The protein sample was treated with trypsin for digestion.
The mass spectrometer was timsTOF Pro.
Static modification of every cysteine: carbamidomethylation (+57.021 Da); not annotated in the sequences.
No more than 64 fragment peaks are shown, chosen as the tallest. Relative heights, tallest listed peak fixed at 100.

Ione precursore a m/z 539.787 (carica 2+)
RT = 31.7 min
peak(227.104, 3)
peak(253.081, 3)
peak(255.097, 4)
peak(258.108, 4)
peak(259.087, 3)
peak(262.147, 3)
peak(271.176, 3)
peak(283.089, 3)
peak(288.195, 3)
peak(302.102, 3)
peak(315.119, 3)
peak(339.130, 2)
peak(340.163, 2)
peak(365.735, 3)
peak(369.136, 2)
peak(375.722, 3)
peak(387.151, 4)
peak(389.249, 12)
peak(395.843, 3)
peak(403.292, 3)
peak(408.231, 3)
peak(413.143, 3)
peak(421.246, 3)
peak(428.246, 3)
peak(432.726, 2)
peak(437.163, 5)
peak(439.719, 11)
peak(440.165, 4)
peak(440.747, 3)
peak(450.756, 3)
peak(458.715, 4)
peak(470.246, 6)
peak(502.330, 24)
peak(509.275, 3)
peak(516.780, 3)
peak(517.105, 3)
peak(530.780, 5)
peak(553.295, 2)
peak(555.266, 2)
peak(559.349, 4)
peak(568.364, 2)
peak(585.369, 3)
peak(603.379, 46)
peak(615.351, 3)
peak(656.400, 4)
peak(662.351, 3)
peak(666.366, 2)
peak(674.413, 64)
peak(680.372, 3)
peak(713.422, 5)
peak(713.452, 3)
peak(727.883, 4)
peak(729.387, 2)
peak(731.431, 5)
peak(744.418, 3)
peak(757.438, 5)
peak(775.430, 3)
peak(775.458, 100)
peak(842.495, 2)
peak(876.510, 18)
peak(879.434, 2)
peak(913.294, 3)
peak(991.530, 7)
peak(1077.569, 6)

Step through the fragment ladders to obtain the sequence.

Precursor m/z 539.787 at 2+ works out to 1077.559 Da neutral mass.

y ions in order from the C-terminus, measured from water plus a proton (19.018):
y2 288.195: +269.177 = maybe L/I + R; order not shown
y3 389.249: +101.054 = T
y4 502.330: +113.081 = L/I
y5 603.379: +101.049 = T
y6 674.413: +71.034 = A
y7 775.458: +101.045 = T
y8 876.510: +101.052 = T
y9 991.530: +115.020 = D
Between the last y ion and the whole peptide (MH+): 87.04 = S

So far the sequence reads SDTTATLT[gap 269.177], with masses in place of the unread parts. L is written for L/I.

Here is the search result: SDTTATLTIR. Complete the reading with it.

The gap of 269.177 is IR, calculated 269.185.
Its calculated mass is 1077.567 Da, and the precursor gives 1077.559.

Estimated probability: 0.99
Marked peaks:
271.176 → y2-NH3
288.195 → y2
387.151 → b4-H2O
389.249 → y3
502.330 → y4
530.780 → p-H2O++
585.369 → y5-H2O
603.379 → y5
656.400 → y6-H2O
674.413 → y6
757.438 → y7-H2O
775.458 → y7
876.510 → y8
991.530 → y9